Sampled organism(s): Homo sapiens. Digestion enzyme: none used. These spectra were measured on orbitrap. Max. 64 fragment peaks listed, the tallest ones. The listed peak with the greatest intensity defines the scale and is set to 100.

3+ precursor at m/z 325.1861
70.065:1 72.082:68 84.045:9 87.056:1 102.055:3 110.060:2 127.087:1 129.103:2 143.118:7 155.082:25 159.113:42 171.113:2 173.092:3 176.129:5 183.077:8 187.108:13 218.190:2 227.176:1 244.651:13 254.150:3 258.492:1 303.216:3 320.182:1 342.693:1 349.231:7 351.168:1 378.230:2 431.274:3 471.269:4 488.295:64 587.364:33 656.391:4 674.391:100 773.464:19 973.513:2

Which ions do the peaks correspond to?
{"y2": 303.22, "y3": 431.27, "y4": 488.30, "y4^2": 244.65, "y5": 587.36, "y6": 674.39, "y7": 773.46, "y7^3": 258.49, "y4-17": 471.27, "y6-18": 656.39, "y7-18^2": 378.23, "b2-18": 183.08, "a1": 102.06, "a2": 173.09, "internal AV-28": 143.12, "internal VS-28": 159.11, "internal AV": 171.11, "internal VS": 187.11, "imm V": 72.08, "imm E-18": 84.05}

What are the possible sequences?
EAVSVGQKR (prob. 99%)